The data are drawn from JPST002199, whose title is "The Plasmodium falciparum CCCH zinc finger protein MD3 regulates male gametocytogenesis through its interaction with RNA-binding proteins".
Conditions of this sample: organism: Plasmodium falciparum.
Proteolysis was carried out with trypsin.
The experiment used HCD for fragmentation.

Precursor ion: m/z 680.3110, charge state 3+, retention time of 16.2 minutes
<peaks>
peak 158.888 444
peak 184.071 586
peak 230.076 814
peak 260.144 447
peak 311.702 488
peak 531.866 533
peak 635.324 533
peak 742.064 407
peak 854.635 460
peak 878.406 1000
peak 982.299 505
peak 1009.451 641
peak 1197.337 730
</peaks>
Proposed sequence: NDELNKNTTMDQNDMKK
Confidence: fairly confident
Other possibilities: n/a
Mods: none
Molecular formula: C80H135N25O33S2
Error: +0.8 ppm
Share of listed intensity explained: 39%
Backbone bonds with an ion: 4 of 16
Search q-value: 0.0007
Measured neutral mass: 2037.911 Da
Fragment matches: 635.324 -> y5+ | 878.406 -> y7+ | 1009.451 -> y8+ | 230.076 -> b2+